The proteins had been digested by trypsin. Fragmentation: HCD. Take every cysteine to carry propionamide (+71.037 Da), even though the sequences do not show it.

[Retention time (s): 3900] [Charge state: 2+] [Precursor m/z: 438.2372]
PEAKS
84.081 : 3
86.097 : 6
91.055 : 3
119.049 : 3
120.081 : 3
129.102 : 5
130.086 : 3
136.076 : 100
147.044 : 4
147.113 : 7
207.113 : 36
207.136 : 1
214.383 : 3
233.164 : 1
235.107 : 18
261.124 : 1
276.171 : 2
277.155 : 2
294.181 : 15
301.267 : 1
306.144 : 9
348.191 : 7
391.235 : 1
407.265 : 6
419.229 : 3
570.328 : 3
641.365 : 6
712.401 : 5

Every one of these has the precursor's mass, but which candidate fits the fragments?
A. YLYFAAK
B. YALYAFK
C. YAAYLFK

Final answer: C, YAAYLFK.

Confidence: very strong
Fragment ions: 147.113 is y1; 294.181 is y2; 407.265 is y3; 570.328 is y4; 641.365 is y5; 712.401 is y6; 235.107 is b2; 306.144 is b3; 129.102 is y1-H2O; 130.086 is y1-NH3; 276.171 is y2-H2O; 277.155 is y2-NH3; 348.191 is y6-NH3^2; 207.113 is a2; 419.229 is int(AAYL); 84.081 is imm K-NH3; 86.097 is imm L/I; 120.081 is imm F; 136.076 is imm Y